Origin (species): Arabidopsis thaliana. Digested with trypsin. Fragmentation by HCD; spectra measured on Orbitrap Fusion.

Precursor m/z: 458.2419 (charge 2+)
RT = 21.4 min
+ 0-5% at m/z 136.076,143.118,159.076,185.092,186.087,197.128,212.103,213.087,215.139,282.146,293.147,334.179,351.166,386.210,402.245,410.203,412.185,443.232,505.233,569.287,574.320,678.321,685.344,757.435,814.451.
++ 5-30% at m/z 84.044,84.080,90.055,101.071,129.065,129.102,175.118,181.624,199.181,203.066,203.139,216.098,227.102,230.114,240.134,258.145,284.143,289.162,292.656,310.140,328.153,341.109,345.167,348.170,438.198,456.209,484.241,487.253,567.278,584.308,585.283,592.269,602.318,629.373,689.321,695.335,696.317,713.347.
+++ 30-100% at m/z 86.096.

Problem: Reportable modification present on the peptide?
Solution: No, none to report.

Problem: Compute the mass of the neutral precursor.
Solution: 914.469 Da, the result of (m/z minus 1.00728) times 2.

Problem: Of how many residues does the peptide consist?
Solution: 8 residues in total.

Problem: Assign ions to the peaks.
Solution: 90.055 -> y1 +A, 203.139 -> y2 +L, 258.145 -> b2 +KE, 484.241 -> b4 +PE, 585.283 -> b5 +T, 293.147 -> b5(2+), 713.347 -> b6 +Q, 240.134 -> b2-H2O, 567.278 -> b5-H2O, 284.143 -> b5-H2O(2+), 695.335 -> b6-H2O, 696.317 -> b6-NH3, 348.170 -> b6-H2O(2+), 212.103 -> int(TQ-H2O), 227.102 -> int(EP), 230.114 -> int(TQ), 456.209 -> int(PETQ), 84.044 -> immonium E-H2O, 84.080 -> immonium K-NH3, 86.096 -> immonium L/I, 101.071 -> immonium Q

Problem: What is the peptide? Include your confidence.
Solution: KEPETQLA
Certainty: firm, 98%
Close rivals: n/a

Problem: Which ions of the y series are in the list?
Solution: y1 and y2.